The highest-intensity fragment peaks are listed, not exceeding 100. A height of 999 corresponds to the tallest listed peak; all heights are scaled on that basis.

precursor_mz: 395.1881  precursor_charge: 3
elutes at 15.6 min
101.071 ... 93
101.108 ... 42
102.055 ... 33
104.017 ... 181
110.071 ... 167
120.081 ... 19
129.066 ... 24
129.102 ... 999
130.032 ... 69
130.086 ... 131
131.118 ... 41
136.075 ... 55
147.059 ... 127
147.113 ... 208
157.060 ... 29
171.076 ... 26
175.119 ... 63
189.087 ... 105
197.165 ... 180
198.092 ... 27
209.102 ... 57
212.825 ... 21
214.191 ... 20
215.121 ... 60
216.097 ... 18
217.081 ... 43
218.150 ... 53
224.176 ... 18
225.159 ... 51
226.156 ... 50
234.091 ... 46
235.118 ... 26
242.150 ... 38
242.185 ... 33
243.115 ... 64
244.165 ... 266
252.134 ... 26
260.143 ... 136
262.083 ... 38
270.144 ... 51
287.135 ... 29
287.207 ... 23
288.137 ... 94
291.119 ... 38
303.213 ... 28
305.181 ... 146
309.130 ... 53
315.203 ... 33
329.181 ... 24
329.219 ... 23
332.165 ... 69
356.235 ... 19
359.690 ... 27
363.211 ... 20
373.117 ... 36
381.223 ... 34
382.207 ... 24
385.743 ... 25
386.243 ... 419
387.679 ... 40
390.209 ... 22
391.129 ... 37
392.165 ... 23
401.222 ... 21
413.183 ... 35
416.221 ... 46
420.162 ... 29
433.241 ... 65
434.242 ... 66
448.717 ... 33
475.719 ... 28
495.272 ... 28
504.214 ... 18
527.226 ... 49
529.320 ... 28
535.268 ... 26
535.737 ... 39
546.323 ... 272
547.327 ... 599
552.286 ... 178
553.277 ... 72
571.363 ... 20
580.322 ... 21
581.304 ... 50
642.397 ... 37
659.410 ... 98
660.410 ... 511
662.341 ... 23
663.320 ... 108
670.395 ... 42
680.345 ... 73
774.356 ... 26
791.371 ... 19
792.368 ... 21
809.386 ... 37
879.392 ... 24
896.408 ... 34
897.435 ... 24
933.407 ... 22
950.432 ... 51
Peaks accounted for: 147.113 y1+, 244.165 y2+, 381.223 y3+, 495.272 y4+, 552.286 y5+, 680.345 y6+, 809.386 y7+, 896.408 y8+, 448.717 y8++, 535.737 y9++, 288.137 b2+, 504.214 b4+, 129.102 y1-H2O+, 130.086 y1-NH3+, 226.156 y2-H2O+, 363.211 y3-H2O+, 535.268 y5-NH3+, 663.320 y6-NH3+, 332.165 y6-NH3++, 791.371 y7-H2O+, 792.368 y7-NH3+, 879.392 y8-NH3+, 527.226 y9-NH3++, 260.143 a2+, 309.130 int GNH, 373.117 int C(+71.04)SE-H2O, 391.129 int C(+71.04)SE, 101.071 imm Q, 101.108 imm K, 102.055 imm E, 110.071 imm H
Best match: LC(+71.04)SEQGNHPK 90%
Modifications: propionamide on C2; Formula: C48H78N16O17S; Precursor error: -2.3 ppm; Backbone bonds with an ion: 9 of 9; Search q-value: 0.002; Protein match: Myosin-11 (Myh11, O08638); Residues: 553-562; Protein's organism: Mus musculus

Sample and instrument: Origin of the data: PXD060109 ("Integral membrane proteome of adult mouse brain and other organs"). Species: Mus musculus. Conditions of this sample: genotype: wild type; material: bladder; extract: integral membrane fraction (carbonate-extracted); time: adult. Digestion of the proteins employed trypsin.